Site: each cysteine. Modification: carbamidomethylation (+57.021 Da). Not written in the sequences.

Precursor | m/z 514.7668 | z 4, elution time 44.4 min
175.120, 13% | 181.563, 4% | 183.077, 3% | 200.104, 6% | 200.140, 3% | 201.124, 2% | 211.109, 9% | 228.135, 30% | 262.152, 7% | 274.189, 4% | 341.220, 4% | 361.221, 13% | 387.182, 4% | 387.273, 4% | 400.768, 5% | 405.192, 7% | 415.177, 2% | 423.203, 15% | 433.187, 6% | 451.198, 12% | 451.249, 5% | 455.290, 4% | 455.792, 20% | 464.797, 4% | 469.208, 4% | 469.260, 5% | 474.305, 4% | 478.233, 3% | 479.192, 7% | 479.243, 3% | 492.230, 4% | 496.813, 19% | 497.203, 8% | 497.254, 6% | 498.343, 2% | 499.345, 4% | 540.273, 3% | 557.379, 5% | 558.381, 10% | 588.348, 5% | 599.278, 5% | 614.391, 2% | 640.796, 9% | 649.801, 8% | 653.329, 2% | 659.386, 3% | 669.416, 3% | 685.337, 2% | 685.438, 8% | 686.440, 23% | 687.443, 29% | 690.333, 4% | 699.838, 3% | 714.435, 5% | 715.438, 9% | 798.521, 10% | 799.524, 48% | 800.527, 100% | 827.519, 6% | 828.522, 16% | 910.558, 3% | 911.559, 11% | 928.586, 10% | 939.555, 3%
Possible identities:
* FGGHYVQGHVDTVANIVSR (0.90)
Molecular formula: C91H138N28O27
Matched intensity: 12%
Protein match: Riboflavin synthase (RIB5, P38145)
Organism: Saccharomyces cerevisiae
Observed mass: 2055.038 Da
Residues whose order the peaks leave open: F1-H9, V10-D11
Interpreted peaks: 175.120 (y1), 361.221 (y3), 640.796 (b12-H2O++), 649.801 (b12++), 262.152 (y2), 588.348 (y5), 599.278 (b11++), 474.305 (y4), 690.333 (b13-H2O++), 492.230 (b9++), 659.386 (y6)

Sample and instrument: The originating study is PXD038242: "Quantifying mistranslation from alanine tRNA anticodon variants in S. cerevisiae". Organism: Saccharomyces cerevisiae. Sample details: material: cells; medium: medium lacking leucine and uracil. Cleaved with trypsin. How were the spectra acquired? On Orbitrap Eclipse, using HCD.